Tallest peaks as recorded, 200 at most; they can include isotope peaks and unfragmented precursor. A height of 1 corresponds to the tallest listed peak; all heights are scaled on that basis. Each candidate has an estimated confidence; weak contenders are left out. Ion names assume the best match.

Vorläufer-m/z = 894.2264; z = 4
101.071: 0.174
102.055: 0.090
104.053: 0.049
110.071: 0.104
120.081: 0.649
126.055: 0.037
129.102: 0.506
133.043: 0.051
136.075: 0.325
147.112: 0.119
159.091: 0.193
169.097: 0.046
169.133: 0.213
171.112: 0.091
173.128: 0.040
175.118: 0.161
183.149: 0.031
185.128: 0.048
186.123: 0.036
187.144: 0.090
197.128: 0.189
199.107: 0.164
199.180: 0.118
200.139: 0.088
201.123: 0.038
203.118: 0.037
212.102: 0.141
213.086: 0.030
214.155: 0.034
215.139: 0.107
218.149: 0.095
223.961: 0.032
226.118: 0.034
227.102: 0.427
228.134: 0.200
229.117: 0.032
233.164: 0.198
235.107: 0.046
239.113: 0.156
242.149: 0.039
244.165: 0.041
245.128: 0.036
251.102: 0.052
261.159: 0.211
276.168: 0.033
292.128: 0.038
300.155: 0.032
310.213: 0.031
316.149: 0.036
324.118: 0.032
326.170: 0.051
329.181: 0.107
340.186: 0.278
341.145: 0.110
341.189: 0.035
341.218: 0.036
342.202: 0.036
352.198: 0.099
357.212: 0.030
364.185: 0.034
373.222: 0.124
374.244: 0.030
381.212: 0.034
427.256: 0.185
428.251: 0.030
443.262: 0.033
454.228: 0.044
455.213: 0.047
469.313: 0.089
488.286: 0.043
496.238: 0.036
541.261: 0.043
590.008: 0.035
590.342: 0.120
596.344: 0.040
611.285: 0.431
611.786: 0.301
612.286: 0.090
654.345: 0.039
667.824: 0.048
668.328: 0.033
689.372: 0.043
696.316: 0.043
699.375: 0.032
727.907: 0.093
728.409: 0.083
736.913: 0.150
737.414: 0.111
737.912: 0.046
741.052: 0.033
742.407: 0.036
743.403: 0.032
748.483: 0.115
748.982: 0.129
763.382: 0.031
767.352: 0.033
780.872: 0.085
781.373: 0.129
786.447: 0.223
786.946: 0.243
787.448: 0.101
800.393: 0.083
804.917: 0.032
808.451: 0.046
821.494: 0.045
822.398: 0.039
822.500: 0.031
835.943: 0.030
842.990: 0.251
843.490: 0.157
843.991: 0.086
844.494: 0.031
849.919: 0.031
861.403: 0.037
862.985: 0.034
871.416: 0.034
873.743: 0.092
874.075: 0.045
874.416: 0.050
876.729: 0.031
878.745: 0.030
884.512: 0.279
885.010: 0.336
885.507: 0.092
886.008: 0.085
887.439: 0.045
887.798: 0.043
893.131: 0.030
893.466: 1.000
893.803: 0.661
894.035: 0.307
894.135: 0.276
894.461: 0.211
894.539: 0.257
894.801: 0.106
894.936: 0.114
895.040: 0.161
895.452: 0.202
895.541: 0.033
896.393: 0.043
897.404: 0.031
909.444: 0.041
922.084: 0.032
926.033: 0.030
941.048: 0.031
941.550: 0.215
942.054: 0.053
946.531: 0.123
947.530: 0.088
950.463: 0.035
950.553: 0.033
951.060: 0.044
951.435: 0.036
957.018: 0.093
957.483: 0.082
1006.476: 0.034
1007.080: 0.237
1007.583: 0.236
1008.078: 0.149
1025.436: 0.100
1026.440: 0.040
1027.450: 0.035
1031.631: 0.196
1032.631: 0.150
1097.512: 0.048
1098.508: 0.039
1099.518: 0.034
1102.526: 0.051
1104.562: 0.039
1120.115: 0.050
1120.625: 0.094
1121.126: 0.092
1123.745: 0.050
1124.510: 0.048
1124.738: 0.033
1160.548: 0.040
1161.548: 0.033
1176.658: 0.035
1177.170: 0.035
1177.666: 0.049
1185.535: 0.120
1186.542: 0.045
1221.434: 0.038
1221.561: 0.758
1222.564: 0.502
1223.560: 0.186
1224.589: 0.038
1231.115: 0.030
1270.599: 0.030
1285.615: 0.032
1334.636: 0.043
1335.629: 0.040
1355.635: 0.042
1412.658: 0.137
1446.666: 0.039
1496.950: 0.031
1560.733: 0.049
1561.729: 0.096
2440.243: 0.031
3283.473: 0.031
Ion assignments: y1 +K = 147.112; y2 +A = 218.149; y3 +Y = 381.212; y4 +D = 496.238; y6 +AE = 696.316; y7 +A = 767.352; y8 +E = 896.393; y9 +E = 1025.436; y10 +V = 1124.510; y11 +P = 1221.561; y11(2+) = 611.285; y12 +L = 1334.636; y12(2+) = 667.824; y14 +PE = 1560.733; y14(2+) = 780.872; b2 +TH = 239.113; b3 +L = 352.198; b7 = 821.494; b9 +PI = 1031.631; b13(2+) = 736.913; b14(2+) +V = 786.447; b15(2+) +I = 842.990; b18(2+) +TIN = 1007.080; b20(2+) +PE = 1120.115; b21(2+) +L = 1176.658; y1-18 = 129.102; y2-18 = 200.139; y2-17 = 201.123; y3-17 = 364.185; y13-17 = 1446.666; b13-18(2+) = 727.907; b16-18(2+) = 884.512; b17-18(2+) = 941.048; b17-17(2+) = 941.550; int. LPV = 310.213; int. PVE = 326.170; int. TIN = 329.181; int. IPE = 340.186; int. NPE = 341.145; int. QVI = 341.218; int. SQVI = 428.251; int. INPE = 454.228; int. PVEE = 455.213; int. PESQV = 541.261; int. PESQVI = 654.345; immonium Q = 101.071; immonium E = 102.055; immonium H = 110.071; immonium Y = 136.075; int. IPE M+1 = 341.189; y11(2+) M+1 = 611.786; y11(2+) M+2 = 612.286; y12(2+) M+1 = 668.328; b13-18(2+) M+1 = 728.409; b13(2+) M+1 = 737.414; b13(2+) M+2 = 737.912; y14(2+) M+1 = 781.373; b14(2+) M+1 = 786.946; b14(2+) M+2 = 787.448; b7 M+1 = 822.500; b15(2+) M+1 = 843.490; b15(2+) M+2 = 843.991; b15(2+) M+3 = 844.494; b16-18(2+) M+1 = 885.010; b16-18(2+) M+2 = 885.507; b16-18(2+) M+3 = 886.008; y8 M+1 = 897.404; b17-17(2+) M+1 = 942.054; b18(2+) M+1 = 1007.583; b18(2+) M+2 = 1008.078; y9 M+1 = 1026.440; y9 M+2 = 1027.450; b9 M+1 = 1032.631; b20(2+) M+1 = 1120.625; b20(2+) M+2 = 1121.126; b21(2+) M+1 = 1177.170; b21(2+) M+2 = 1177.666; y11 M+1 = 1222.564; y11 M+2 = 1223.560; y12 M+1 = 1335.629; y14 M+1 = 1561.729
Hits: {"THLLSRLPIPESQVITINPELPVEEAAEDYAK via the M+1 peak": "probable, 90%"}
Mods: none
Monoisotopic mass: 3571.8774 Da
Intensity explained: 48%
Bond coverage: 19 of 31
Source protein: 6-phosphogluconolactonase (PGLS, O95336)
Observed mass: 3572.876 Da (M+1 peak)

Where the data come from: The biological source of the sample is Homo sapiens. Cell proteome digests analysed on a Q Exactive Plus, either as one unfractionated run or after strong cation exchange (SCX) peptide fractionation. Cleavage enzyme: trypsin. Fragmentation mode: HCD.